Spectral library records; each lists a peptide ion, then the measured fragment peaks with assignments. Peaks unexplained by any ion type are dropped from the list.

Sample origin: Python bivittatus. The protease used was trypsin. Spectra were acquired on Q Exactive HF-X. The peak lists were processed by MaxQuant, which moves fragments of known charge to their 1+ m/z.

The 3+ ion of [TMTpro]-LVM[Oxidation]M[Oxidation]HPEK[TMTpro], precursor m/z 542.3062
(110.07,55) [H immonium]
(305.21,7) [whole tag]
(390.30,6) [a1]
(418.30,18) [b1]
(451.32,25) [y1]
(489.37,10) [a2]
(517.37,24) [b2]
(580.36,18) [y2]
(600.40,18) [b3-CH4SO]
(664.40,22) [b3]
(677.41,100) [y3]
(747.44,16) [b4-CH4SO]
(796.46,4) [y4-H2O]
(814.47,8) [y4]
(884.50,7) [b5-CH4SO]
(1624.90,3) [precursor]
Probability: 0.99

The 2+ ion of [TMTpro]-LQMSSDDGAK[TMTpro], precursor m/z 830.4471
(305.21,12) [whole tag]
(390.30,10) [a1]
(418.30,25) [b1]
(451.32,15) [y1]
(522.36,3) [y2]
(546.36,18) [b2]
(579.38,29) [y3]
(649.40,3) [a3]
(677.40,10) [b3]
(694.41,12) [y4]
(764.43,6) [b4]
(809.43,4) [y5]
(821.44,4) [precursor-H2O++]
(851.46,2) [b5]
(896.47,7) [y6]
(966.49,10) [b6]
(983.50,10) [y7]
(1081.52,19) [b7]
(1114.54,8) [y8]
(1138.54,3) [b8]
(1181.58,2) [a9]
(1209.57,7) [b9]
(1225.57,6) [y9-NH3]
(1242.60,7) [y9]
(1659.89,100) [precursor]
Probability: 0.99

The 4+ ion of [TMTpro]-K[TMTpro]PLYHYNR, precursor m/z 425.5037
(110.07,93) [H immonium]
(136.08,59) [Y immonium]
(175.12,26) [y1]
(183.15,11) [internal-PL-CO]
(211.14,5) [internal-PL]
(272.14,8) [y2-NH3]
(273.13,9) [internal-YH-CO]
(289.16,13) [y2]
(301.13,15) [internal-YH]
(305.21,27) [whole tag]
(417.79,5) [b2++]
(435.20,7) [y3-NH3]
(452.23,65) [y3]
(572.26,7) [y4-NH3]
(589.28,80) [y4]
(709.52,11) [a1]
(737.52,100) [b1]
(752.35,34) [y5]
(865.43,8) [y6]
(919.66,28) [a3]
(947.65,51) [b3]
(962.48,54) [y7]
(1082.72,21) [a4]
(1110.72,22) [b4]
(1698.99,13) [precursor]
Probability: 0.99

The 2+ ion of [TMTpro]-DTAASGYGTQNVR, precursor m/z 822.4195
(175.12,5) [y1]
(305.21,2) [whole tag]
(371.20,2) [y3-NH3]
(420.24,8) [b1]
(521.29,1) [b2]
(592.33,4) [b3]
(663.36,3) [b4]
(674.36,1) [y6]
(750.39,2) [b5]
(807.41,2) [b6]
(894.44,2) [y8]
(970.48,2) [b7]
(981.47,4) [y9]
(1027.50,1) [b8]
(1052.51,3) [y10]
(1123.55,3) [y11]
(1206.58,1) [y12-H2O]
(1224.60,19) [y12]
(1643.83,100) [precursor]
Probability: 0.99

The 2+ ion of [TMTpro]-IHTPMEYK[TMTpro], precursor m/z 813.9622
(110.07,7) [H immonium]
(239.11,8) [internal-HT]
(305.21,26) [whole tag]
(390.30,32) [a1]
(418.30,64) [b1]
(451.32,24) [y1]
(527.36,12) [a2]
(555.36,44) [b2]
(614.38,20) [y2]
(628.41,12) [a3]
(638.39,8) [b3-H2O]
(656.41,39) [b3]
(743.43,11) [y3]
(874.47,6) [y4]
(884.50,5) [b5]
(971.52,100) [y5]
(1013.54,10) [b6]
(1072.57,23) [y6]
(1176.60,5) [b7]
(1191.62,16) [y7-H2O]
(1209.63,26) [y7]
Probability: 0.99